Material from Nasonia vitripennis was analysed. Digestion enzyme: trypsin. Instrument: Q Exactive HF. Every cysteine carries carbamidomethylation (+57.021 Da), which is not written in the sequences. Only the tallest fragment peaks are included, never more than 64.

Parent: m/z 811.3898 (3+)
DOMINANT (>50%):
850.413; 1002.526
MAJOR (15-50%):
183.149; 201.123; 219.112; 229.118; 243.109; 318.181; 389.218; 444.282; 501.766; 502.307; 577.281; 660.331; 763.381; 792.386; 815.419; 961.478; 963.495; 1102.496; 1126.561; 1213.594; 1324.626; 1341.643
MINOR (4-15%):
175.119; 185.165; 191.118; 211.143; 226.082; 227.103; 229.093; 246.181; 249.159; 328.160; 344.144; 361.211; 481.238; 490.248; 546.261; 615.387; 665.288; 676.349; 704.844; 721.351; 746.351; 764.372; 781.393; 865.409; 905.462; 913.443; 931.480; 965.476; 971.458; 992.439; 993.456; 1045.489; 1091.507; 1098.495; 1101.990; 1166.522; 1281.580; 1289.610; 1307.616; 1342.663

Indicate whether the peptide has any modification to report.
No reportable modification.

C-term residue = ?
Lysine, written K.

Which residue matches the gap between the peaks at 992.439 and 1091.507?
The residue matching the gap of 99.068 is valine (V), residue mass 99.068.

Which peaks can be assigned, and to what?
y2+ +VK (246.181), y3+ +D (361.211), y4+ +E (490.248), y5+ +S (577.281), y6+ +V (676.349), y7+ +S (763.381), y8+ +S (850.413), y9+ +I (963.495), y10+ +Y (1126.561), y11+ +S (1213.594), y12+ +Q (1341.643), b2+ +NQ (243.109), b6+ (665.288), b9+ +VNN (992.439), b10+ +V (1091.507), y12-NH3+ (1324.626), b2-NH3+ (226.082), b7-H2O+ (746.351), internal-VNN (328.160), internal-EDV (344.144)

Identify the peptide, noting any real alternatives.
NQSSTFVNNVQSYISSVSEDVK (confidence 99%)

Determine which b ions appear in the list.
b2, b6, b9 and b10.